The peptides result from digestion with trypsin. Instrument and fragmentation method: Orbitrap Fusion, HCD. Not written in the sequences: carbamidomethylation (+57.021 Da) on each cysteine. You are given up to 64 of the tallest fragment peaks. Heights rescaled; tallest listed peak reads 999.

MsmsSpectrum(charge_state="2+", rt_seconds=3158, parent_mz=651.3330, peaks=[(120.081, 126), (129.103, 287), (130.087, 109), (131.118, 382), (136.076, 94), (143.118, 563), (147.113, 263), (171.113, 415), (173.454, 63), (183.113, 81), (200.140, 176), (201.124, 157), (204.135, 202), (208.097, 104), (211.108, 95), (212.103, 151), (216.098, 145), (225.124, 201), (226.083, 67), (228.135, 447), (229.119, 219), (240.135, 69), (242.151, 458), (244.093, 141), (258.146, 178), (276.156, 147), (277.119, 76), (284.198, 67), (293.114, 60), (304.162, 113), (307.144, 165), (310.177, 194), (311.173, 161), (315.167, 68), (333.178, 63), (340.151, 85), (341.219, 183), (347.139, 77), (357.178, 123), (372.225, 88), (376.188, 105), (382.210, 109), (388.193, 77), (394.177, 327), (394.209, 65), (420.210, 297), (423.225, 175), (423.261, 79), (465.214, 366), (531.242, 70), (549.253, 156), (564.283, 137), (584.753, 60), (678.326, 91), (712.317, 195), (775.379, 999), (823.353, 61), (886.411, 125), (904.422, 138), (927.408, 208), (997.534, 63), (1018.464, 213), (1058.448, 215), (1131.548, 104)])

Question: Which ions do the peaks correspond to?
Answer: y7 = 775.379, a2 = 143.118, b2 = 171.113, y4 = 465.214, y3 = 394.177, y1-H2O = 129.103, y1 = 147.113, y9 = 1018.464, int. VAS = 258.146, y2 = 307.144, int. PNV = 311.173, y8 = 904.422, y5 = 564.283, y8-H2O = 886.411, int. LNE = 357.178, int. PNVA = 382.210, y1-NH3 = 130.087, y10 = 1131.548, y6 = 678.326, y7++ = 388.193, int. VAS-H2O = 240.135, b3 = 284.198

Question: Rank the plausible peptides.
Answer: AVLNEPNVASCK
Probability correct: 0.99
Likely also present: LQMSQYESEGK [z=2] - y2 = 204.135, b2 = 242.151, y3 = 333.178, y4 = 420.210, y5 = 549.253, y6 = 712.317, y8 = 927.408, y9 = 1058.448